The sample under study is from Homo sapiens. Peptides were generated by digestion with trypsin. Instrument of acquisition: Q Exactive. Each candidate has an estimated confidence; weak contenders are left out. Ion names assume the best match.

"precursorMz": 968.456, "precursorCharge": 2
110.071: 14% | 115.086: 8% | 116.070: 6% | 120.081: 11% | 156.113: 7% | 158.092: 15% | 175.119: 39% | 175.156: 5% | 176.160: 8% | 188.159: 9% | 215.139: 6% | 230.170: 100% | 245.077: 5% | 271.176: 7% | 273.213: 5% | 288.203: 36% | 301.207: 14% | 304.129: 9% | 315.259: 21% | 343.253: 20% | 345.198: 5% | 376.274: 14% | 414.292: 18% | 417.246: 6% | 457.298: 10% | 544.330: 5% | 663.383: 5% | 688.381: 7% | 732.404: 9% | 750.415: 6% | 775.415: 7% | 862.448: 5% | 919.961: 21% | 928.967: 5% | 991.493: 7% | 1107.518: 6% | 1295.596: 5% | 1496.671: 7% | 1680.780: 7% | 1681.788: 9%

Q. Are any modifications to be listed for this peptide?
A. Yes, this peptide carries a TMT 6/10/11-plex tag on the N-terminus and phosphorylation on S10.

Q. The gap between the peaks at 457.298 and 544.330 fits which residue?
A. The separation is 87.032, consistent with serine (S) at residue mass 87.032.

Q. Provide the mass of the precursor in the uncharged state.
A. 1934.897 Da, which is the difference m/z − 1.00728 multiplied by 2.

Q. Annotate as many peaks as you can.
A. 175.119 is y1 +R, 288.203 is y2 +I, 417.246 is y3 +E, 663.383 is y5 +FV, 343.253 is b1 +(+229.16)-L, 457.298 is b2 +N, 544.330 is b3 +S, 688.381 is b5 +SG, 775.415 is b6 +S, 862.448 is b7 +S, 991.493 is b8 +E, 158.092 is y1-NH3, 271.176 is y2-NH3, 732.404 is y6-H3PO4, 315.259 is a1, 245.077 is internal ED, 120.081 is Imm-F, 230.170 is cleaved tag

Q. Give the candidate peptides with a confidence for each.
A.
1) (+229.16)-LNSSGSSEDS(+79.97)FVEIR, probability 0.90

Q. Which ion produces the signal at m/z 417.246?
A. The peak at m/z 417.246 comes from y3, that is, the last 3 residues (EIR), charge 1+.

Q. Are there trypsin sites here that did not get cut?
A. The peptide contains none.

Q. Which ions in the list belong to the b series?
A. b1, b2, b3, b5, b6, b7 and b8.

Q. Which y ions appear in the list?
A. y1, y2, y3 and y5.